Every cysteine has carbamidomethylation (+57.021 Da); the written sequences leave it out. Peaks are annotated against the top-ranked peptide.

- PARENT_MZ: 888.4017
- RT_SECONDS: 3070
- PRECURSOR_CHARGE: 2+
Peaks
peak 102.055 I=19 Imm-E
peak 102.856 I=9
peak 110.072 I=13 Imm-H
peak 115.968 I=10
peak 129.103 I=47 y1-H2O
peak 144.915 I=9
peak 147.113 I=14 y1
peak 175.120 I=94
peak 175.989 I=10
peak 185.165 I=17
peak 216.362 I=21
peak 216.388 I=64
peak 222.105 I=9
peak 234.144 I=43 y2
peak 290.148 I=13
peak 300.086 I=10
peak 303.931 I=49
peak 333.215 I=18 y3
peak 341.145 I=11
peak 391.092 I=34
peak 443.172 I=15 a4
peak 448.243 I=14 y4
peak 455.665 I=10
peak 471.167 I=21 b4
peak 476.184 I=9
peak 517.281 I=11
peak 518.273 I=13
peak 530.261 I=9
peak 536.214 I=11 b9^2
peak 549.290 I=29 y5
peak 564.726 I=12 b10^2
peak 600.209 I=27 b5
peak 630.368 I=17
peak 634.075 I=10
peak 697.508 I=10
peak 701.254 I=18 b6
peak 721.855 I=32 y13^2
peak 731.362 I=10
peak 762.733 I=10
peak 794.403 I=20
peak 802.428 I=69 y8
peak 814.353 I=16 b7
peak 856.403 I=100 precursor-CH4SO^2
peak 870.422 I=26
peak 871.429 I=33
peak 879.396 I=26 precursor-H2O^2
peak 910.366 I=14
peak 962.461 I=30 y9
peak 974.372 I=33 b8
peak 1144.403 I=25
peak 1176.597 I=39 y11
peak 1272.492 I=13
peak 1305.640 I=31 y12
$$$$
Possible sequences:
  DAM[+15.9949]HETLCPGVTDVSK (99%)
Modified residues: oxidation on M3
Elemental formula: C72H118N20O28S2
Theoretical neutral mass: 1774.7866 Da
Precursor error: +1.3 ppm
Share of listed intensity explained: 53%
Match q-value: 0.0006
Cleavage: one end was not made by the enzyme

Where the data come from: The sample derives from Mus musculus. The proteins were cleaved with trypsin. Instrument: Q Exactive HF-X (fragmentation by HCD).